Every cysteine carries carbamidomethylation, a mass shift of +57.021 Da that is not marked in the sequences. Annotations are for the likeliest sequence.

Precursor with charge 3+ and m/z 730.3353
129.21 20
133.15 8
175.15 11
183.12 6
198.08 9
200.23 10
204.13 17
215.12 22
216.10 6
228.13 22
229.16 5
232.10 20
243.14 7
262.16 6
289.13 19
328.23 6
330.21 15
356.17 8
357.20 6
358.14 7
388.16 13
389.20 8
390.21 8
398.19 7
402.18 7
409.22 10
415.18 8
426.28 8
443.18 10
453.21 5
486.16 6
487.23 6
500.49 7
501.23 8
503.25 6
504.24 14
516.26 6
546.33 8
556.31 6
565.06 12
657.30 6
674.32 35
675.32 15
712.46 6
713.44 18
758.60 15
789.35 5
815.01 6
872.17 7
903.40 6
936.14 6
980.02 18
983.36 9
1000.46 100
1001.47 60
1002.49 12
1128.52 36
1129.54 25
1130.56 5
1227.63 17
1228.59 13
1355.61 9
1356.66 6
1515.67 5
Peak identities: y(1)+ 175.15 | y(2)+ 262.16 | y(3)+ 409.22 | y(4)+ 546.33 | y(6)+ 789.35 | y(7)+ 903.40 | y(8)+ 1000.46 | y(9)+ 1128.52 | y(9)++ 565.06 | y(10)+ 1227.63 | y(11)+ 1355.61 | y(13)++ 815.01 | y(14)++ 872.17 | y(16)++ 936.14 | b(2)+ 232.10 | y(8)-NH3+ 983.36 | b(4)-H2O+ 358.14 | a(2)+ 204.13 | y(5)+ or b(7)+ 674.32 | y(12)++ or b(14)++ 758.60 | y(8)+ isotope 1001.47 | y(9)+ isotope 1129.54 | y(10)+ isotope 1228.59 | y(11)+ isotope 1356.66
Hits:
1) ACSGANICQVKPNDQHFSR (confidence 0.99)
Elemental formula: C89H141N31O30S2; Calculated monoisotopic mass: 2187.9902 Da; Mass error: -2.8 ppm; Share of listed intensity explained: 53%; Bonds covered: 14 of 18; Source protein: Cation-independent mannose-6-phosphate receptor (IGF2R, P11717); Protein's organism: Homo sapiens; Neutral mass: 2187.984 Da; Residues the ladder does not order: A1-C2, G4-A5, I7-C8, D14-Q15

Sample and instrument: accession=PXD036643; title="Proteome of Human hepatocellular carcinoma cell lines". Sample from Homo sapiens. Conditions of this sample: run type: fraction series; strain: HCCLM3; material: cultured cells; health: hepatocellular carcinoma; medium: DMEM with 10% fetal bovine serum; extract: whole-cell lysate tryptic peptides, high-pH reversed-phase fractionated; fraction: 4. For digestion, trypsin was used. Setup: Q Exactive HF, HCD. Fragment m/z values are accurate only to about 0.5.